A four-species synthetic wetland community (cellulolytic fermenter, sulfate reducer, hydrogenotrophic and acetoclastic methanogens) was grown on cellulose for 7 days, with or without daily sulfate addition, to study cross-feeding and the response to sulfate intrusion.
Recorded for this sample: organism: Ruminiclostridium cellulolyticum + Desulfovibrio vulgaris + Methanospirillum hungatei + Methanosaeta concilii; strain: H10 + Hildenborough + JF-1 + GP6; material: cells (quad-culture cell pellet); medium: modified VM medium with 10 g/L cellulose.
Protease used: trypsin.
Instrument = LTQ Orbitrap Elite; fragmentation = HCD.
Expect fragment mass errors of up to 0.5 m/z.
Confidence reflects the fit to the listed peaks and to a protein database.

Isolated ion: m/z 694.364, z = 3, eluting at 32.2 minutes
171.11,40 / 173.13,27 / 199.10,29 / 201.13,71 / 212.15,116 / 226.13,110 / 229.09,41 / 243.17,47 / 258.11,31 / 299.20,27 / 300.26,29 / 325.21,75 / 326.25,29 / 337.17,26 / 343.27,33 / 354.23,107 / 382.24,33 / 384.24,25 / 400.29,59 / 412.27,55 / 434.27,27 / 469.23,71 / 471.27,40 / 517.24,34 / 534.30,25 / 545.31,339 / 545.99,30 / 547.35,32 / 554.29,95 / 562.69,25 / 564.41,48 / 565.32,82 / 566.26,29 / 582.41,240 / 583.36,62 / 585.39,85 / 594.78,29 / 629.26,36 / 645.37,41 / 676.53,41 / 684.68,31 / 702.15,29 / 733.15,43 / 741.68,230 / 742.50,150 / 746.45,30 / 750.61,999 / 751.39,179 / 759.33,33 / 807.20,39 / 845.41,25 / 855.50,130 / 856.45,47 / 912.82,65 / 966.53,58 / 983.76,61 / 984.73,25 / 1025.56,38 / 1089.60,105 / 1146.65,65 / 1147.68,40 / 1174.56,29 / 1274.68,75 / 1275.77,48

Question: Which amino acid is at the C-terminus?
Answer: K, lysine.

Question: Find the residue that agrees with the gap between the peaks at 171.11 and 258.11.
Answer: The two peaks differ by 87.00; this matches serine (S), residue mass 87.03.

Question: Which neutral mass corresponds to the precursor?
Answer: 2080.070 Da, obtained as 3 × (m/z − 1.00728).

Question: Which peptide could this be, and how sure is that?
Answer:
1) GISPNIPQQYQNGVNAGPVK - 99%

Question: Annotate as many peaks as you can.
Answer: 171.11 is b2, 258.11 is b3, 343.27 is y3, 400.29 is y4, 469.23 is b5, 471.27 is y5, 554.29 is a6, 564.41 is b6-H2O, 565.32 is b6-NH3, 566.26 is b6-NH3 isotope, 582.41 is b6, 583.36 is b6 isotope, 585.39 is y6, 702.15 is y13^2, 750.61 is y14^2, 807.20 is y15^2, 855.50 is y9, 856.45 is y9 isotope, 966.53 is y10-NH3, 1146.65 is y11, 1147.68 is y11 isotope, 1274.68 is y12, 1275.77 is y12 isotope

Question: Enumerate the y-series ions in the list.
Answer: y3, y4, y5, y6, y9, y11, y12, y13, y14 and y15.